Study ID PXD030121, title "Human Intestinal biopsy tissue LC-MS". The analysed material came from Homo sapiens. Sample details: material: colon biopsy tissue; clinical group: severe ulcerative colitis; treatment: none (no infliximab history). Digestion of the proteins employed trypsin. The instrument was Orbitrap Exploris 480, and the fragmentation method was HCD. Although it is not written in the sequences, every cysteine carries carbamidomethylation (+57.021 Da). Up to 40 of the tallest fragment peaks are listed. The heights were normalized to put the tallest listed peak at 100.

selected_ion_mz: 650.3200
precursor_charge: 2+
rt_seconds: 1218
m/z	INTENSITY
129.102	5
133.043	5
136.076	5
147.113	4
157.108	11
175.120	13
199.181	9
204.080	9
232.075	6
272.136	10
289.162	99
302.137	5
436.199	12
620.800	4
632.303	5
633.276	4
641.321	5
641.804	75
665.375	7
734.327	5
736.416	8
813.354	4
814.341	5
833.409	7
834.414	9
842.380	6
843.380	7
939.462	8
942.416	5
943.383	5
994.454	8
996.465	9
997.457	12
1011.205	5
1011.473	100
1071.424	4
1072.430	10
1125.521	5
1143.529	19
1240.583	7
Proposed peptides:
- RFYVVACDNR, 99%
PTMs: only the fixed ones; Elemental formula: C56H86N18O16S; Precursor mass error: +5.0 ppm; Intensity explained: 74%; Backbone bonds with an ion: 7 of 9; Source protein: Eosinophil cationic protein (RNASE3, P12724); Protein positions: 132-141; Neutral mass: 1298.625 Da; Order taken from the database: Y3-V4, C7-D8
Peaks accounted for:
mz,ion
133.043,Imm-C(cam)
136.076,Imm-Y
157.108,y1-H2O
175.120,y1
204.080,int. AC-CO
232.075,int. AC
272.136,y2-NH3
289.162,y2
641.321,prec-H2O²⁺
641.804,prec-NH3²⁺
665.375,b5
734.327,y6
736.416,b6
994.454,b8-NH3
996.465,y8
1011.473,b8
1125.521,b9
1143.529,y9